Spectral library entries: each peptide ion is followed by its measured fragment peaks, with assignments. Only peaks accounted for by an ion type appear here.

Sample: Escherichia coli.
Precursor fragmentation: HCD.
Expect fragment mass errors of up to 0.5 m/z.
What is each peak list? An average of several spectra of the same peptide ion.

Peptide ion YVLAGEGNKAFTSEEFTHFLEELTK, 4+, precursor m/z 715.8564
235.1|36% (a2)
263.1|16% (b2)
358.1|20% (b3-H2O)
376.1|49% (b3)
377.1|6% (b3 iso1)
429.1|6% (b4-H2O)
447.2|100% (b4)
448.2|12% (b4 iso1)
508.8|6% (y8++)
619.3|4% (y5)
732.4|7% (y6)
805.7|11% (y13++ or y21+++)
879.5|8% (y7)
929.5|5% (y15++)
965.0|11% (y16++)
1016.5|7% (y8)
1117.6|5% (y9)
Confidence: 99%